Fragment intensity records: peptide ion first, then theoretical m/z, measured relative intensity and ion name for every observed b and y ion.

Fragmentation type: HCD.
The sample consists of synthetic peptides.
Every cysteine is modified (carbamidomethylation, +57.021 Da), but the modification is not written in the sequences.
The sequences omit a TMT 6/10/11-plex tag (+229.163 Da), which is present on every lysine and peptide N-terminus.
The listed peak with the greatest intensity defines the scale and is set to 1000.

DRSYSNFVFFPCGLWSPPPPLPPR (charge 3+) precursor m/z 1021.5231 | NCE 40
175.119; 350 y1 | 338.711; 210 y6++ | 369.224; 410 y3 | 387.237; 130 y7++ | 476.738; 380 b6++ |
550.272; 810 b7++ | 579.361; 250 y5 | 599.806; 600 b8++ | 673.341; 440 b9++ | 676.414; 440 y6 |
746.875; 180 b10++ | 773.467; 520 y7 | 870.520; 1000 y8 | 952.469; 280 b6 | 957.552; 690 y9 |
1099.537; 280 b7 | 1143.631; 360 y10 | 1198.605; 260 b8 | 1313.736; 170 y12 | 1345.674; 190 b9 |
1492.742; 140 b10 | 1570.820; 290 y14

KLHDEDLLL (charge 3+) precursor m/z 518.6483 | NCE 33
132.102; 80 y1 | 245.186; 50 y2 | 419.289; 30 b3++ | 476.803; 60 b4++ | 541.324; 20 b5++ |
598.837; 1000 b6++ | 655.379; 610 b7++ | 711.922; 120 b8++

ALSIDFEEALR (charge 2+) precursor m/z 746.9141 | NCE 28
175.119; 370 y1 | 301.207; 300 b1 | 359.240; 310 y3 | 414.291; 220 b2 | 488.283; 250 y4 |
501.323; 190 b3 | 614.407; 170 b4 | 729.434; 930 b5 | 764.394; 1000 y6 | 876.503; 90 b6 |
879.421; 150 y7 | 992.505; 90 y8 | 1005.545; 230 b7 | 1079.537; 200 y9 | 1134.588; 220 b8 |
1192.621; 200 y10 | 1205.625; 140 b9 | 1318.709; 160 b10

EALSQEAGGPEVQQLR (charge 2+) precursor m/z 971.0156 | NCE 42
175.119; 430 y1 | 288.203; 90 y2 | 359.213; 1000 b1 | 416.262; 70 y3 | 430.250; 820 b2 |
492.267; 20 y9++ | 543.334; 360 b3 | 544.320; 130 y4 | 630.366; 180 b4 | 643.389; 150 y5 |
758.425; 120 b5 | 869.484; 50 y7 | 887.467; 140 b6 | 926.505; 40 y8 | 958.504; 70 b7 |
983.527; 70 y9 | 1015.526; 60 b8 | 1054.564; 120 y10 | 1072.547; 90 b9 | 1183.607; 40 y11 |
1298.643; 20 b11 | 1311.665; 20 y12 | 1398.697; 50 y13 | 1511.781; 20 y14 | 1582.818; 30 y15

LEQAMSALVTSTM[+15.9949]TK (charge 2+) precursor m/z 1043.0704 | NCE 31
343.254; 580 b1 | 376.276; 1000 y1 | 472.297; 940 b2 | 477.323; 410 y2 | 600.355; 800 b3 |
624.359; 130 y3 | 671.393; 820 b4 | 725.406; 210 y4 | 802.433; 770 b5 | 812.439; 210 y5 |
889.465; 520 b6 | 913.486; 610 y6 | 960.502; 540 b7 | 1012.555; 380 y7 | 1073.586; 660 b8 |
1125.639; 250 y8 | 1172.655; 560 b9 | 1196.676; 120 y9 | 1273.702; 170 b10 | 1283.708; 130 y10 |
1414.748; 120 y11

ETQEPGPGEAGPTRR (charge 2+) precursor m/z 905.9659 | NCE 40
175.119; 890 y1 | 331.220; 350 y2 | 359.213; 540 b1 | 432.268; 100 y3 | 460.260; 370 b2 |
547.789; 200 y11++ | 588.319; 570 b3 | 657.379; 160 y6 | 717.362; 1000 b4 | 726.863; 100 y14++ |
814.414; 80 b5 | 818.910; 160 b14++ | 843.443; 50 y8 | 871.436; 150 b6 | 1025.510; 60 b8 |
1094.570; 280 y11 | 1154.553; 150 b9 | 1225.590; 90 b10 | 1282.611; 70 b11

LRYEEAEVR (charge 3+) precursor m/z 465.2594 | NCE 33
175.119; 290 y1 | 250.181; 120 b2++ | 274.187; 850 y2 | 331.713; 10 b3++ | 343.254; 40 b1 |
396.234; 120 b4++ | 403.230; 70 y3 | 460.756; 210 b5++ | 474.267; 200 y4 | 496.274; 200 b6++ |
560.795; 1000 b7++ | 603.310; 140 y5 | 610.330; 90 b8++ | 732.352; 40 y6 | 895.416; 30 y7 |
991.541; 10 b6 | 1120.584; 20 b7

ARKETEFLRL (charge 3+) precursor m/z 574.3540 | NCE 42
132.102; 135 y1 | 288.203; 189 y2 | 301.207; 162 b1 | 401.287; 54 y3 | 407.787; 81 b3++ |
457.308; 162 b2 | 472.308; 270 b4++ | 522.832; 54 b5++ | 548.355; 378 y4 | 587.353; 1000 b6++ |
632.877; 135 y8++ | 660.887; 622 b7++ | 677.398; 108 y5 | 778.446; 270 y6 | 907.488; 81 y7

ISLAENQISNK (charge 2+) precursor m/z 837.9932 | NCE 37
343.254; 500 b1 | 376.276; 875 y1 | 430.286; 1000 b2 | 490.319; 188 y2 | 543.370; 688 b3 |
577.351; 562 y3 | 614.407; 312 b4 | 690.435; 438 y4 | 743.450; 250 b5 | 818.493; 125 y5 |
857.493; 188 b6 | 932.536; 188 y6 | 985.552; 312 b7 | 1061.579; 188 y7 | 1098.636; 125 b8 |
1132.616; 188 y8 | 1299.711; 125 b10 | 1332.732; 250 y10

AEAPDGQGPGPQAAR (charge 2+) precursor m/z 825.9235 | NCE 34
175.119; 210 y1 | 246.156; 50 y2 | 301.207; 300 b1 | 317.193; 50 y3 | 430.250; 780 b2 |
501.287; 710 b3 | 542.305; 60 y5 | 575.784; 30 y12++ | 598.340; 20 b4 | 599.326; 30 y6 |
611.302; 20 y13++ | 675.823; 10 y14++ | 696.379; 140 y7 | 713.367; 970 b5 | 753.400; 180 y8 |
770.388; 60 b6 | 881.459; 30 y9 | 898.447; 200 b7 | 938.480; 1000 y10 | 955.468; 190 b8 |
1053.507; 30 y11 | 1109.542; 70 b10 | 1150.560; 350 y12 | 1221.597; 200 y13 | 1334.654; 20 b12 |
1350.640; 90 y14 | 1405.691; 10 b13 | 1476.728; 30 b14

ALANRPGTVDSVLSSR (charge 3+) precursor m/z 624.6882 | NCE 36
175.119; 500 y1 | 262.151; 83 y2 | 301.207; 250 b1 | 349.183; 111 y3 | 378.240; 694 b5++ |
414.291; 278 b2 | 455.277; 28 b7++ | 462.267; 139 y4 | 485.328; 278 b3 | 505.801; 56 b8++ |
555.335; 56 b9++ | 559.296; 139 y11++ | 561.336; 83 y5 | 599.371; 194 b4 | 612.849; 1000 b10++ |
637.347; 28 y12++ | 648.367; 889 y6 | 656.365; 472 b11++ | 694.368; 28 y13++ | 705.899; 556 b12++ |
729.887; 111 y14++ | 762.441; 361 b13++ | 763.394; 333 y7 | 786.429; 194 y15++ | 805.957; 167 b14++ |
849.473; 167 b15++ | 862.463; 167 y8 | 963.511; 83 y9 | 1020.532; 111 y10 | 1117.585; 583 y11

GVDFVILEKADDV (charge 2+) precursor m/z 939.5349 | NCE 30
287.192; 105 b1 | 386.260; 158 b2 | 501.287; 1000 b3 | 648.355; 211 b4 | 730.450; 263 b9++ |
747.424; 316 b5 | 765.968; 158 b10++ | 776.435; 211 y5 | 823.482; 790 b11++ | 860.508; 263 b6 |
880.995; 1000 b12++ | 905.478; 158 y6 | 973.592; 158 b7 | 1018.562; 211 y7 | 1102.635; 105 b8 |
1131.646; 158 y8 | 1230.714; 53 y9 | 1377.783; 211 y10 | 1492.810; 53 y11

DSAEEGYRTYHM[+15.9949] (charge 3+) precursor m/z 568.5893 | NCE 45
166.053; 640 y1 | 303.112; 140 y2 | 345.197; 790 b1 | 432.229; 830 b2 | 503.266; 1000 b3 |
569.272; 880 b8++ | 619.796; 590 b9++ | 632.309; 930 b4 | 701.328; 250 b10++ | 761.352; 420 b5 |
818.373; 480 b6 | 943.409; 60 y7 | 981.436; 230 b7